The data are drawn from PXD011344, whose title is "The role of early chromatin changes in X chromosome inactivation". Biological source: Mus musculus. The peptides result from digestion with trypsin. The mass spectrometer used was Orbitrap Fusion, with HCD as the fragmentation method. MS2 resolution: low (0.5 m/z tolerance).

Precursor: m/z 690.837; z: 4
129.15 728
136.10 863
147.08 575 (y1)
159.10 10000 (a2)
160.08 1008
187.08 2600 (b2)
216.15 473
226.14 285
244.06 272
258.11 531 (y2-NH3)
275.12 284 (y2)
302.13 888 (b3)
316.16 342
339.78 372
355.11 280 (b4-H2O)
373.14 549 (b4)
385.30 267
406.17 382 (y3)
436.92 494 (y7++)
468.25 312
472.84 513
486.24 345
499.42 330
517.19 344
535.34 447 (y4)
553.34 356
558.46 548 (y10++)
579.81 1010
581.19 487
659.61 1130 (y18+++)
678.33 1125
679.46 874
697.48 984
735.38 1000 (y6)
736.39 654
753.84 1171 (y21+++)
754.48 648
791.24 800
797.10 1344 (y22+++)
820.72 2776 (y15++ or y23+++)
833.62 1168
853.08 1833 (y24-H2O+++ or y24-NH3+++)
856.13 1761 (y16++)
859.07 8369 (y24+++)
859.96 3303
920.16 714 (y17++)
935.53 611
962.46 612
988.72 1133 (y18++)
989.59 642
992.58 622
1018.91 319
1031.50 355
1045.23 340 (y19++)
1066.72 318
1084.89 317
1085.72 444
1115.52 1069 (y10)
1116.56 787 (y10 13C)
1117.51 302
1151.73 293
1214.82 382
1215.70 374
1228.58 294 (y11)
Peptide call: SVDAEGLLHQAGPQELGDAHTVEMQK, 99%
PTMs: none; Molecular formula: C116H186N34O42S; Theoretical neutral mass: 2759.3185 Da; Matched intensity: 64%; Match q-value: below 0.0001; Precursor neutral mass: 2759.319 Da; Order not shown by the fragments: S1-V2, G6-L7, A11-E15, G17-A19, T21-V22